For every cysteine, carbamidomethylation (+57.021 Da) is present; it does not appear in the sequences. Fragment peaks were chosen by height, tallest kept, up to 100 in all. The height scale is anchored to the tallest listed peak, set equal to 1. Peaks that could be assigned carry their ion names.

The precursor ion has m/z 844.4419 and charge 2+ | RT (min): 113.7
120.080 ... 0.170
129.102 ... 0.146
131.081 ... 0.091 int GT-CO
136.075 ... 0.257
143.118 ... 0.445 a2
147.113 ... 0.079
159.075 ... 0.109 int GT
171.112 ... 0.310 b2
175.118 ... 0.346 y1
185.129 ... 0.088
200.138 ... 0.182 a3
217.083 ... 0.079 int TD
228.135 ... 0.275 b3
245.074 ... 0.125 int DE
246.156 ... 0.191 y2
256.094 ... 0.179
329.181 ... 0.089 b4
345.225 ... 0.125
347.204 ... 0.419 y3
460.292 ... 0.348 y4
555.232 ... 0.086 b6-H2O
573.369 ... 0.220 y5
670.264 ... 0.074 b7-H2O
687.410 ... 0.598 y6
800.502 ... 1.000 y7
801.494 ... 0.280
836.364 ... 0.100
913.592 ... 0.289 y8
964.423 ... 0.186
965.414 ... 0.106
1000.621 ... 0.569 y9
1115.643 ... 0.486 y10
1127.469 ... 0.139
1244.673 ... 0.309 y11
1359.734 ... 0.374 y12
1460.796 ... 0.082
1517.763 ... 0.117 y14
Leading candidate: GLGTDEDSILNLLTAR
Estimated probability: 99%
Lower-ranked matches: n/a
Modified residues: none | Calculated mass: 1686.8788 Da | Explained intensity: 79% | Backbone bonds with an ion: 14 of 15 | Neutral mass: 1686.869 Da | Residues the ladder does not order: G1-L2

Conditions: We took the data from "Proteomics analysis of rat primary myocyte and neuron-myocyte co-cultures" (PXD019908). The sample comes from Rattus norvegicus. The digesting enzyme was trypsin. MS used: Q Exactive.